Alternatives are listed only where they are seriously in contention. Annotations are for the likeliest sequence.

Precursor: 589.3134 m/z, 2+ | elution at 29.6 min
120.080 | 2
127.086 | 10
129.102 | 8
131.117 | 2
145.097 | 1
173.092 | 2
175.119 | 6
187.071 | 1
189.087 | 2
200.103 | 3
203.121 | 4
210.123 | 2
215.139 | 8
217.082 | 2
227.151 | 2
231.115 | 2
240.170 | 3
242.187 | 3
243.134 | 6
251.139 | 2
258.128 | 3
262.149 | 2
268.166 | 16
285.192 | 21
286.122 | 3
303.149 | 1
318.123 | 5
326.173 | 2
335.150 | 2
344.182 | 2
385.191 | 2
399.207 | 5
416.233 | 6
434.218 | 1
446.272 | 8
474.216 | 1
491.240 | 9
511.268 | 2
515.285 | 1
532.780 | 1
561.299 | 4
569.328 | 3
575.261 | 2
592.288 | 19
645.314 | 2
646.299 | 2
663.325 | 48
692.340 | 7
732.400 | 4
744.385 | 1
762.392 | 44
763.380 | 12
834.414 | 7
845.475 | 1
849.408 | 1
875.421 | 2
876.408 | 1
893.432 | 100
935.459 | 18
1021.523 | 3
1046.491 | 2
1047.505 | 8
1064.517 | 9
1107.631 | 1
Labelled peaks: 145.10 (internal AT-28), 173.09 (internal AT), 175.12 (y1), 203.12 (internal MV-28), 231.12 (internal MV), 268.17 (b2-17), 285.19 (b2), 303.15 (internal K[Carbamyl]M), 318.12 (y2-17), 335.15 (y2), 399.21 (b3-17), 416.23 (b3), 434.22 (y3), 474.22 (y4-17), 491.24 (y4), 575.26 (y5-17), 592.29 (y5), 645.31 (y6-18), 646.30 (y6-17), 663.33 (y6), 744.39 (y7-18), 762.39 (y7), 875.42 (y8-18), 876.41 (y8-17), 893.43 (y8), 1047.51 (y9-17)
Likeliest peptide: IK[Carbamyl]MVATGVC[Carbamidomethyl]R
How sure: 0.85
Runners-up: [Carbamyl]-IKMVATGVC[Carbamidomethyl]R (confidence 0.05)
The peaks do not settle the modification site.
PTMs: carbamylation on K2 and carbamidomethylation on C9
Theoretical neutral mass: 1176.6107 Da
Explained intensity: 67%
Bonds covered: 8 of 9
Residues whose order the peaks leave open: I1-K2

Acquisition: The sample material stems from Mus musculus. Sample conditions: material: liver; extract: carbamyl-lysine peptide immunoenrichment. The proteins underwent trypsin digestion. The fragmentation method was HCD, and the measurements were made on Orbitrap Fusion Lumos.